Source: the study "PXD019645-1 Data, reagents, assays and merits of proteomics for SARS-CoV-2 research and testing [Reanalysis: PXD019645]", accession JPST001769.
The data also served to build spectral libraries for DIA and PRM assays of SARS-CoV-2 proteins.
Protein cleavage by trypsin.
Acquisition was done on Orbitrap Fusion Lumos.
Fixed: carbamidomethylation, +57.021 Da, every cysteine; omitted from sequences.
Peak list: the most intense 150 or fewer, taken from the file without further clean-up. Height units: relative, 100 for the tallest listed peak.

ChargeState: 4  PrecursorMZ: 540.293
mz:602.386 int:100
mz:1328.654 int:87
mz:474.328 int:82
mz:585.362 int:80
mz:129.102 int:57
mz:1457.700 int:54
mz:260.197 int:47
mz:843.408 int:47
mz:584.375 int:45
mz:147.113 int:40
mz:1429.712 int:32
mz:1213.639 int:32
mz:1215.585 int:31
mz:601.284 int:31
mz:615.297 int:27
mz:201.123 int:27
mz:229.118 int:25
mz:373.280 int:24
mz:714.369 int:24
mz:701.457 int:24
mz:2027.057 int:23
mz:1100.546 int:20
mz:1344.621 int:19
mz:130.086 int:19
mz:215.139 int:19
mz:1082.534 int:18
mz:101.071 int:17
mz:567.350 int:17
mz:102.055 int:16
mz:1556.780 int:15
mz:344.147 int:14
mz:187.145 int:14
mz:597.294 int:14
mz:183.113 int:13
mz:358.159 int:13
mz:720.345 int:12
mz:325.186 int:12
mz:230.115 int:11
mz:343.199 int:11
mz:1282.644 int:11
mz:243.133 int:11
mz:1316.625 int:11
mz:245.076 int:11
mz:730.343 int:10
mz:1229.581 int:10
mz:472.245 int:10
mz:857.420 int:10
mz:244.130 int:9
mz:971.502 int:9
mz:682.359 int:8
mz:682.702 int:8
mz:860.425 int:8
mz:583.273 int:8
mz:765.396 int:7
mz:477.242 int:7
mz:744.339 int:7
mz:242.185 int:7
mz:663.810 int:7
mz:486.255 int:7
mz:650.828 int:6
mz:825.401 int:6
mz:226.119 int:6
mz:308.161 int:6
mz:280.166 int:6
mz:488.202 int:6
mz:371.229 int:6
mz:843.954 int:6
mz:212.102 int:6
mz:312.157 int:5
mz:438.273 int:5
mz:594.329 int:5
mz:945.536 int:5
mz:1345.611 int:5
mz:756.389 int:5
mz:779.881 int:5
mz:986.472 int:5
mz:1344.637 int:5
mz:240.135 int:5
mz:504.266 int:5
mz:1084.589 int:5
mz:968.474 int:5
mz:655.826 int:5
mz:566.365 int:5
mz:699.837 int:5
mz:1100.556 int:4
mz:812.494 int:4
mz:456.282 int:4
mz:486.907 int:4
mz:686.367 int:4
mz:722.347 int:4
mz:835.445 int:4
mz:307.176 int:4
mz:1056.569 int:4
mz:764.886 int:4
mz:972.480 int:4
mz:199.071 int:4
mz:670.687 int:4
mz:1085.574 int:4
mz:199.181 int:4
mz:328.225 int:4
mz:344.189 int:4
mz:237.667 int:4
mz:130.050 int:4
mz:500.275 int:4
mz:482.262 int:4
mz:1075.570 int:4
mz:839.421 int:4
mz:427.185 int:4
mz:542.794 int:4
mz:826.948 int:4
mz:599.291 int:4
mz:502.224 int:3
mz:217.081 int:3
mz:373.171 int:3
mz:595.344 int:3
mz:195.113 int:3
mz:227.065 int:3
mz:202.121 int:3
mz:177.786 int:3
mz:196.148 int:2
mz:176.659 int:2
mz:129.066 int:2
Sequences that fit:
1. LDDKELEKLEDEVQTLLK (firm)
Modifications: none
Calculated monoisotopic mass: 2157.1416 Da
Bonds covered: 17 of 17
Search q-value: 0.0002
Neutral mass: 2157.143 Da
Order not fixed by the main ion series: none
Peak annotations:
101.071: imm. Q
102.055: imm. E
129.102: y1-H2O
130.086: y1-NH3
147.113: y1
187.145: y3++
201.123: a2
202.121: int(QT-CO)
212.102: int(QT-H2O)
215.139: int(TL)
217.081: int(ED-CO)
227.065: int(ED-H2O)
229.118: b2
230.115: int(QT)
237.667: y4++
242.185: y2-H2O
243.133: int(EL)
244.130: int(DK)
245.076: int(ED)
260.197: y2
325.186: int(QTL-H2O)
328.225: int(TLL)
343.199: int(QTL)
344.147: b3
358.159: int(LED)
371.229: int(KEL)
373.171: int(DKE)
373.280: y3
456.282: int(QTLL)
472.245: b4
474.328: y4
482.262: y12+++
486.255: b8++
488.202: int(DDKE)
500.275: int(KELE)
542.794: b9++
583.273: b5-H2O
584.375: y5-H2O
585.362: y5-NH3
594.329: y10++
601.284: b5
602.386: y5
655.826: b11-H2O++
682.359: y17+++
686.367: a6
701.457: y6
714.369: b6
720.345: b12-H2O++
812.494: y7-H2O
825.401: b7-H2O
835.445: y14-NH3++
843.408: b7
843.954: y14++
971.502: b8
1056.569: y9-H2O
1084.589: b9
1213.639: b10
1328.654: b11
1429.712: a12
1457.700: b12
1556.780: b13
2027.057: y17-H2O